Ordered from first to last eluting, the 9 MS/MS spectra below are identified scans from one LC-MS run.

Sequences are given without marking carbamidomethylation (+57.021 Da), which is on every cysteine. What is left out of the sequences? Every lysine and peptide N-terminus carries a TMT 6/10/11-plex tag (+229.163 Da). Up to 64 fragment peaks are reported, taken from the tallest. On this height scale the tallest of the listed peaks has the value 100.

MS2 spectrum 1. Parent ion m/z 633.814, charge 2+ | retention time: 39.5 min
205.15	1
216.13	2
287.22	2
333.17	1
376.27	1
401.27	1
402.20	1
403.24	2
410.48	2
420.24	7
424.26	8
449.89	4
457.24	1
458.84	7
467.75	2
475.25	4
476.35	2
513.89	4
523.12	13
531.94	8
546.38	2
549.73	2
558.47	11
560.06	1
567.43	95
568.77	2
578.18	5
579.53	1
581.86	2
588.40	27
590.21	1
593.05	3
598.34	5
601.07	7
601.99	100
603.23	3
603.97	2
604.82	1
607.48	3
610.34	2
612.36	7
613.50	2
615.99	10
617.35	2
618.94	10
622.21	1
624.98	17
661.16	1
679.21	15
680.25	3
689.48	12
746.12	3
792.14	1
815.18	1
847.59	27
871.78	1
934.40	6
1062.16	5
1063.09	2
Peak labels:
- b6, 847.59
- b3, 588.40
- prec-H2O 2+, 624.98
- y7, 679.21
- b4, 689.48
- y4, 420.24
- b7, 934.40
- y6, 578.18
- b2, 475.25
- y7 isotope, 680.25
What it could be:
1. NMITGTSQAD (0.99)
Modifications: only the fixed ones; Calculated monoisotopic mass: 1265.6125 Da; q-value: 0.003

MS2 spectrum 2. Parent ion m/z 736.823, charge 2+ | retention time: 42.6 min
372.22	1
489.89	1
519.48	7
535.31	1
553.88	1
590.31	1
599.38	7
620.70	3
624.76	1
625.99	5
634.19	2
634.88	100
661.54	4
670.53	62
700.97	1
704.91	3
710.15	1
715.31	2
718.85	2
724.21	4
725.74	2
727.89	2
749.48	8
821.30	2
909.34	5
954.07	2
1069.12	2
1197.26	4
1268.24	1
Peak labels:
- b5, 749.48
- b3, 519.48
- b6, 909.34
- b8, 1197.26
- y6, 724.21
- prec-H2O 2+, 727.89
What it could be:
1. AAFTECCQAAD (0.90)
Modifications: only the fixed ones; Calculated monoisotopic mass: 1471.6275 Da; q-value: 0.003; Species: Homo sapiens

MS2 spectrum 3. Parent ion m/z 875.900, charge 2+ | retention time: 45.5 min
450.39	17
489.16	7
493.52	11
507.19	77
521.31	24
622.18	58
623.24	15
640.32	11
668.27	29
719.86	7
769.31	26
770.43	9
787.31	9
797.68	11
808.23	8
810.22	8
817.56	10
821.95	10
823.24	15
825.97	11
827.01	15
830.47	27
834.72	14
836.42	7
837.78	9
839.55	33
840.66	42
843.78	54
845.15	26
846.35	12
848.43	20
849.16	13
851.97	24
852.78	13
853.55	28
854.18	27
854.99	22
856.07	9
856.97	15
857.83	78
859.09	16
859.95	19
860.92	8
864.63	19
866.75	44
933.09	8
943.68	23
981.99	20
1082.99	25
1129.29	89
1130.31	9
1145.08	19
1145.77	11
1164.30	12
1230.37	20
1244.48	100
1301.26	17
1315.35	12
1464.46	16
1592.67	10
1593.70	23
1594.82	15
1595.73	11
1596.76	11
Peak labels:
- b10, 1244.48
- b9, 1129.29
- y4, 507.19
- y5, 622.18
- prec-H2O 2+, 866.75
- b4, 668.27
- b5, 769.31
- b3, 521.31
- y11, 1230.37
- y13, 1464.46
- y5 isotope, 623.24
- a4, 640.32
- b9 isotope, 1130.31
- b5 isotope, 770.43
- y4-H2O, 489.16
What it could be:
1. GYAFTTGSDDATCR (0.99)
Modifications: only the fixed ones; Calculated monoisotopic mass: 1749.7831 Da; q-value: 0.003; Species: Homo sapiens

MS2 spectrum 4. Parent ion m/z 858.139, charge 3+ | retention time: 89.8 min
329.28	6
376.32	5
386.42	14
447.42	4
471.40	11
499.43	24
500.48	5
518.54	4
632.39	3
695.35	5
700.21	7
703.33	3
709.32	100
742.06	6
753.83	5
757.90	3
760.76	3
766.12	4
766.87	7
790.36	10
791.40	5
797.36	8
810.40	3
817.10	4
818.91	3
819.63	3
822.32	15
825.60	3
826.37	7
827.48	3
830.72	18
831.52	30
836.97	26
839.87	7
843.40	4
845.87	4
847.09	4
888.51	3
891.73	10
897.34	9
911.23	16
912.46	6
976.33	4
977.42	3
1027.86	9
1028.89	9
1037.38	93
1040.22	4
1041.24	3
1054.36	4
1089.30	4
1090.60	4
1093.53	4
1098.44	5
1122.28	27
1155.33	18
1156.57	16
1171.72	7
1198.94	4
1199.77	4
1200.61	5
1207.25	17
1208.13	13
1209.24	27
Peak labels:
- y12 2+, 709.32
- y18 2+, 1037.38
- y20 2+, 1122.28
- b3, 499.43
- b9, 1155.33
- y14 2+, 830.72
- b7, 911.23
- y14-NH3 2+ or y14-H2O 2+, 822.32
- b2, 386.42
- a3, 471.40
- y6, 790.36
- b15 2+, 891.73
- b18 2+ or y18-H2O 2+, 1027.86
- b1, 329.28
- b3 isotope, 500.48
- y1, 376.32
- b20 2+, 1098.44
- b5, 695.35
- y6 isotope, 791.40
- y8, 976.33
- y19 2+, 1093.53
- y15 2+, 888.51
- y4, 632.39
- y8 isotope, 977.42
- y5, 703.33
What it could be:
1. VGIPVTDEN(deam)GNRLGESANAAK with an M+1 precursor (0.85)
Modifications: deamidation on N9; Calculated monoisotopic mass: 2570.3706 Da; Species: Homo sapiens

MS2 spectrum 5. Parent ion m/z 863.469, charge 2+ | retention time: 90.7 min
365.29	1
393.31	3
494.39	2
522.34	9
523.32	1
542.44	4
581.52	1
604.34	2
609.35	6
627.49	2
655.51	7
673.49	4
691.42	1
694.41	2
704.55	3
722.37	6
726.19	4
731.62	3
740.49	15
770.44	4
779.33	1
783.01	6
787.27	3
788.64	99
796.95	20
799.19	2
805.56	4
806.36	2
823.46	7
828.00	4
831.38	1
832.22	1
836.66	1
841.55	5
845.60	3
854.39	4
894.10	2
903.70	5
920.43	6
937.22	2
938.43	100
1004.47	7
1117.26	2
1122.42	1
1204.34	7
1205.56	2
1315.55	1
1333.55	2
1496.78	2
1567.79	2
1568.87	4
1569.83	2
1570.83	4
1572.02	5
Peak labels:
- b6, 938.43
- y5, 788.64
- b10 2+, 796.95
- b9 2+, 740.49
- b2, 522.34
- b5, 823.46
- y7, 1004.47
- b4, 722.37
- b3, 609.35
- b6-H2O, 920.43
- y6, 903.70
- y5-H2O, 770.44
- b5-H2O, 805.56
- prec-H2O 2+, 854.39
- y4-H2O, 673.49
- b1, 393.31
- b4-H2O, 704.55
- y10, 1333.55
- a1, 365.29
- y4, 691.42
- b2 isotope, 523.32
What it could be:
1. YESLTDPSKLD (0.99)
Modifications: only the fixed ones; Calculated monoisotopic mass: 1724.9238 Da; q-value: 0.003

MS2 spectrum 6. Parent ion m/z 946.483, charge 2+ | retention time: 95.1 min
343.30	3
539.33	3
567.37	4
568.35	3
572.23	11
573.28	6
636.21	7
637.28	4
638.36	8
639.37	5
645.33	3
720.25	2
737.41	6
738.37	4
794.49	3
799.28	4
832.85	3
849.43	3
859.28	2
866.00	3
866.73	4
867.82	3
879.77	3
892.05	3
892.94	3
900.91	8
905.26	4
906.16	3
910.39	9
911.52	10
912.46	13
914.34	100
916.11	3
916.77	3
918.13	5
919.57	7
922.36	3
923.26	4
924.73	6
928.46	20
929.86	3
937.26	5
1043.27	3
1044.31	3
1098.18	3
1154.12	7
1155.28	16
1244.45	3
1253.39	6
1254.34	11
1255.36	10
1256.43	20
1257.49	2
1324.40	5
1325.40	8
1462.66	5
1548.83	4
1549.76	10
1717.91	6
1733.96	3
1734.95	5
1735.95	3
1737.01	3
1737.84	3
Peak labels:
- b4, 638.36
- b5, 737.41
- y11, 1253.39
- y12, 1324.40
- b3, 567.37
- a3, 539.33
What it could be:
1. LSHAVGCAFAACLER with an M+1 precursor (0.90)
Modifications: only the fixed ones; Calculated monoisotopic mass: 1889.9443 Da; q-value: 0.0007

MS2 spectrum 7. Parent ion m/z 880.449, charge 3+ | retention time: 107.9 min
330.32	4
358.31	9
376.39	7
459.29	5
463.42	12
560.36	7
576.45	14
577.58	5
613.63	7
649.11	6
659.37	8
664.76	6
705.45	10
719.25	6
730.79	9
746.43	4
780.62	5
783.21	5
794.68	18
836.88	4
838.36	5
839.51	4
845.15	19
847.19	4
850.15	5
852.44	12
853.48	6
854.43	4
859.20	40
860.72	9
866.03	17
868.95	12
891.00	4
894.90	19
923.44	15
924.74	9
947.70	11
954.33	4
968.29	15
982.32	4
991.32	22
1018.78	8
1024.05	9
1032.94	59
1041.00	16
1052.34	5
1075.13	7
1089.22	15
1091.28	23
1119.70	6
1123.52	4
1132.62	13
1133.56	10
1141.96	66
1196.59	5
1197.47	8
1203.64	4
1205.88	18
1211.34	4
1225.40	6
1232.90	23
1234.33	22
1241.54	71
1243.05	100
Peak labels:
- y18 2+, 1141.96
- b16 2+, 1032.94
- b13 2+, 859.20
- y17 2+, 1091.28
- y15 2+, 991.32
- b14 2+, 894.90
- y16 2+, 1041.00
- b17 2+, 1089.22
- b15 2+, 968.29
- y6, 923.44
- y3, 576.45
- b18 2+ or y18-H2O 2+, 1132.62
- y5, 852.44
- y2, 463.42
- y14 2+ or b7, 947.70
- y4, 705.45
- b6, 860.72
- b1 or y1-H2O, 358.31
- b4, 659.37
- y1, 376.39
- b3, 560.36
- y5 isotope, 853.48
- b2, 459.29
- y3 isotope, 577.58
- b9, 1203.64
- b5, 746.43
- b18-H2O 2+, 1123.52
- y12 2+, 847.19
What it could be:
1. QTTVSNSQQAYQEAFEISK and a sodium ion in place of a proton (+21.982 Da), position not fixed by the fragments (0.90)
Species: Homo sapiens

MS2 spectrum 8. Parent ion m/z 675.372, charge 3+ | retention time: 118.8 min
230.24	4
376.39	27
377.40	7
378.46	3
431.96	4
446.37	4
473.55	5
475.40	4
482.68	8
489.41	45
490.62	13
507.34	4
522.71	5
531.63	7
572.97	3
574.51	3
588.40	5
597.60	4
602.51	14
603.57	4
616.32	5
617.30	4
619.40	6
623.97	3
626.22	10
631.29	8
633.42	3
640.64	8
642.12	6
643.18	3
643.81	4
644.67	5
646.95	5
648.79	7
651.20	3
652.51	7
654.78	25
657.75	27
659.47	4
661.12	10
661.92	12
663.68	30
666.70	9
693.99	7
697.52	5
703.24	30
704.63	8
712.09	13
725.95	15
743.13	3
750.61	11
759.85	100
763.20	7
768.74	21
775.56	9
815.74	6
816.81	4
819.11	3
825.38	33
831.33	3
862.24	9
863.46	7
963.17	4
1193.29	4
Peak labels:
- b13-H2O 2+, 759.85
- y2, 489.41
- b14 2+, 825.38
- y4 or b12-H2O 2+, 703.24
- y1, 376.39
- b13 2+, 768.74
- y3, 602.51
- b12 2+, 712.09
- b10 2+, 626.22
- b11 2+, 661.12
- b7 2+, 482.68
- y1 isotope, 377.40
- b4, 616.32
- a3, 475.40
- y3 isotope, 603.57
What it could be:
1. DASLM(ox)VTN(deam)DGATILK (0.90)
Modifications: oxidation on M5 and deamidation on N8; Calculated monoisotopic mass: 2023.0913 Da; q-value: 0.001; Species: Homo sapiens

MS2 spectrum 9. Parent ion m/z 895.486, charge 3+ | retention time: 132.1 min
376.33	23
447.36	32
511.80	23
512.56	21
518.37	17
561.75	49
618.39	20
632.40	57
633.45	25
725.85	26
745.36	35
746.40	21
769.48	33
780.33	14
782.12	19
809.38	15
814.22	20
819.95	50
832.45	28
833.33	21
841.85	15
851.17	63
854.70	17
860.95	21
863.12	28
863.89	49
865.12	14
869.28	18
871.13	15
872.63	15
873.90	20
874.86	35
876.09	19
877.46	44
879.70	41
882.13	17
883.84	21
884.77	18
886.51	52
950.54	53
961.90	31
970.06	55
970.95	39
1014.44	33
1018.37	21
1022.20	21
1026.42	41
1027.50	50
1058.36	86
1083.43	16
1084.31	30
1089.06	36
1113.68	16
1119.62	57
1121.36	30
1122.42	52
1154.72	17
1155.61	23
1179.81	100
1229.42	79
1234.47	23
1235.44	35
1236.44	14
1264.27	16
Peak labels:
- y4, 632.40
- b15 2+, 970.06
- b16 2+, 1026.42
- y5, 745.36
- y2, 447.36
- b13 2+, 832.45
- y11 2+, 725.85
- y4 isotope, 633.45
- y1, 376.33
- b7 2+, 511.80
- y5 isotope, 746.40
- y12 2+, 782.12
- y3, 518.37
- b19 2+, 1154.72
- b17 2+, 1083.43
- b5, 780.33
What it could be:
1. LGEHNIEVLEGNEQFINAAK with an M+1 precursor (0.85)
Modifications: only the fixed ones; Calculated monoisotopic mass: 2682.4383 Da

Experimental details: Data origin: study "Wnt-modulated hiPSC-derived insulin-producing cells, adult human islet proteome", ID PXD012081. Material from Homo sapiens was analysed. The sample: run type: fraction series; material: hiPSC-derived pancreatic endocrine cells and adult pancreatic islets (mixed in TMT pool); extract: basic pH reversed-phase peptide fraction. The protein sample was treated with trypsin for digestion. Fragmentation was carried out by CID, with Orbitrap Fusion as the instrument. MS2 resolution: low (0.5 m/z tolerance).